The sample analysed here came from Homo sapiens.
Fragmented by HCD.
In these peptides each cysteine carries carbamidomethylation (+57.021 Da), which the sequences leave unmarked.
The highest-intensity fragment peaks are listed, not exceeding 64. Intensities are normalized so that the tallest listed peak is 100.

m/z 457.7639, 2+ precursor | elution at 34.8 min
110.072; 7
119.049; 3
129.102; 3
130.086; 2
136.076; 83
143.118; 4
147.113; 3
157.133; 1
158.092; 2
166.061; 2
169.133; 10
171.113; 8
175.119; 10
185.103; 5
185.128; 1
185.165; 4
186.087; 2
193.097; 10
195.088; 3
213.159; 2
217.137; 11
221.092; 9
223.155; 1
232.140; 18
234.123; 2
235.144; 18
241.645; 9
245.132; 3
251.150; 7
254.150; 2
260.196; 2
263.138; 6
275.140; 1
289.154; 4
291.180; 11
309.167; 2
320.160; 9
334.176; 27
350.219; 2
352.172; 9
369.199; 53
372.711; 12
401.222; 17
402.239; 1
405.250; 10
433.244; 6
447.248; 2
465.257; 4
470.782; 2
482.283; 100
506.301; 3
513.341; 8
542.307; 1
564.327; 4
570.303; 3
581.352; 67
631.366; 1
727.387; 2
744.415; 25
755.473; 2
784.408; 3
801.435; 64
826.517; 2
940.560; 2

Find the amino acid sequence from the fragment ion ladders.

Precursor record: m/z 457.7639 | charge 2+ | neutral mass 913.513 Da.

Starting from water plus a proton (19.018), the y series reads from the C-terminus:
y1 175.119: +156.101 = R
y2 232.140: +57.021 = G
y3 369.199: +137.059 = H
y4 482.283: +113.084 = L/I
y5 581.352: +99.069 = V
y6 744.415: +163.063 = Y
y7 801.435: +57.020 = G
Gap between the last y ion and the whole peptide (MH+): 113.09 = L/I

b ions in order from the N-terminus, measured from a proton (1.007):
b2 171.113: +170.106 = possibly A + V, or G + L/I
b3 334.176: +163.063 = Y
b4 433.244: +99.068 = V

The spectrum is assigned to LGYVIHGR, calculated mass 913.513 Da. The masses do not tell L from I, so that choice is not read from the ladders.

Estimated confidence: 0.99
Annotation: 110.072 [imm. H], 136.076 [imm. Y], 143.118 [a2+], 158.092 [y1-NH3+], 171.113 [b2+], 175.119 [y1+], 185.165 [internal VI-CO], 193.097 [internal GY-CO], 195.088 [internal HG], 213.159 [internal VI], 221.092 [internal GY], 223.155 [internal IH-CO], 232.140 [y2+], 235.144 [internal YV-CO], 241.645 [y4++], 251.150 [internal IH], 263.138 [internal YV], 291.180 [y5++], 320.160 [internal GYV], 334.176 [b3+], 350.219 [internal VIH], 352.172 [y3-NH3+], 369.199 [y3+], 372.711 [y6++], 401.222 [y7++], 405.250 [a4+], 433.244 [b4+], 465.257 [y4-NH3+], 482.283 [y4+], 564.327 [y5-NH3+], 581.352 [y5+], 727.387 [y6-NH3+], 744.415 [y6+], 784.408 [y7-NH3+], 801.435 [y7+]